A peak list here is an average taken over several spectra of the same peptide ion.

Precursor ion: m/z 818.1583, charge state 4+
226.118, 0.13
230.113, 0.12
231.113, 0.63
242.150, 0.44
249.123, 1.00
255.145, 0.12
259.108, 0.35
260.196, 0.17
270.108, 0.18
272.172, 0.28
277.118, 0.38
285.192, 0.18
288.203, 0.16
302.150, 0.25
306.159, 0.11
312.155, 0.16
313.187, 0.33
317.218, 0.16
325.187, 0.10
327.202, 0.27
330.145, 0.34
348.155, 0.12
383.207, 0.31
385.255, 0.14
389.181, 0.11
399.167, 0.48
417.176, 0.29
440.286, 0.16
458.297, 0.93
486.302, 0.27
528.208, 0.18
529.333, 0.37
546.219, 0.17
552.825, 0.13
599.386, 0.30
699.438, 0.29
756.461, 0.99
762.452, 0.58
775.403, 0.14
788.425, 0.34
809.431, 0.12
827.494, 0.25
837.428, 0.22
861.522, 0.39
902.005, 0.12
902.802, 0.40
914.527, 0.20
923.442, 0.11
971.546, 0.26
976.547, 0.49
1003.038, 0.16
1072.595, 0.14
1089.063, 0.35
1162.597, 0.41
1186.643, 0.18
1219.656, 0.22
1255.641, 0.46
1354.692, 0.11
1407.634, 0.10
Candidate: EFASEPVWFGDSDRASLGVDKDVYLTIPR
Conf.: very strong
Not ruled out: none found
Elemental formula: C148H221N37O47 | Monoisotopic mass: 3268.6041 Da | Matched intensity: 48% | Bonds covered: 17 of 28 | Protein's organism: Escherichia coli | Residues the ladder does not order: E1-F2, S4-E5, P6-V7, G10-D11, S12-D13, R14-V19, P28-R29
Matched peaks:
- 272.172: y2
- 385.255: y3
- 486.302: y4
- 599.386: y5
- 762.452: y6
- 861.522: y7
- 976.547: y8
- 552.825: y9²⁺
- 1219.656: y10
- 902.005: y16²⁺
- 1003.038: y18²⁺
- 1089.063: y20²⁺
- 1162.597: y21²⁺
- 775.403: y21³⁺
- 1255.641: y22²⁺
- 837.428: y22³⁺
- 902.802: y24³⁺
- 277.118: b2
- 348.155: b3
- 255.145: y2-NH3
- 259.108: b2-H2O
- 330.145: b3-H2O
- 417.176: b4-H2O
- 546.219: b5-H2O
- 249.123: a2
- 383.207: internal PVW

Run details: Taxonomy: Escherichia coli. Fragmentation used: HCD.